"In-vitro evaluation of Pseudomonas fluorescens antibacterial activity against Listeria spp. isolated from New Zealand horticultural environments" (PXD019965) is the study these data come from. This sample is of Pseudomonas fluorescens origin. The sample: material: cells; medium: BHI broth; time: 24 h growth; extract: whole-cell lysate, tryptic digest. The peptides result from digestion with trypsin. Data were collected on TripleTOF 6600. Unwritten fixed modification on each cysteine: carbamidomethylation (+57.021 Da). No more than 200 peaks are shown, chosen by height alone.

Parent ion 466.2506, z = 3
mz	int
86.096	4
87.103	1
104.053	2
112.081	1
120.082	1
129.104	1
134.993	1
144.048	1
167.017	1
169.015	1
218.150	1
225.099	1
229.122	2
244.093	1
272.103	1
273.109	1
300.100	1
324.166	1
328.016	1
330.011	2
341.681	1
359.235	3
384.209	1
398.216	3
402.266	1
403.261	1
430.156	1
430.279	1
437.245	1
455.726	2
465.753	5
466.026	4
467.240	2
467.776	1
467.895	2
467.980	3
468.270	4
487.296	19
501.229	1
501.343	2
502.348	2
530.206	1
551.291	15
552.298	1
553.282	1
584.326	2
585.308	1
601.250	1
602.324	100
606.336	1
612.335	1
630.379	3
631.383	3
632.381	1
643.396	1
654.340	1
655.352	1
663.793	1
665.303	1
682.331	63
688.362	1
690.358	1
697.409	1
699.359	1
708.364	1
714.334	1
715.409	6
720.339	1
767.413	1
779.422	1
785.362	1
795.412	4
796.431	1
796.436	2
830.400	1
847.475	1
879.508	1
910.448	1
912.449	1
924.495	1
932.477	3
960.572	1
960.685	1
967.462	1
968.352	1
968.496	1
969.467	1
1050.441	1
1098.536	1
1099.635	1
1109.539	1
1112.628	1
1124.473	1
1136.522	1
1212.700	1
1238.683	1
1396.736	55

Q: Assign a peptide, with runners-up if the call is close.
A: SHVINMLDGAALR
Reliability: 99%

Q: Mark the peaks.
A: 359.235 (y3) | 430.279 (y4) | 487.296 (y5) | 602.324 (y6) | 715.409 (y7) | 655.352 (y12(2+)) | 225.099 (b2) | 324.166 (b3) | 437.245 (b4) | 551.291 (b5) | 682.331 (b6) | 795.412 (b7) | 398.216 (b7(2+)) | 910.448 (b8) | 455.726 (b8(2+)) | 967.462 (b9) | 1109.539 (b11) | 585.308 (y6-NH3) | 697.409 (y7-H2O) | 665.303 (b6-NH3) | 654.340 (a6) | 1396.736 (precursor) | 244.093 (int. DGA) | 86.096 (immonium L/I) | 104.053 (immonium M) | 552.298 (b5 M+1)

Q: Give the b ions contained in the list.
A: b2, b3, b4, b5, b6, b7, b8, b9 and b11.

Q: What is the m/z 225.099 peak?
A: The ion at m/z 225.099 is b2, corresponding to the first 2 residues (SH), charge 1+.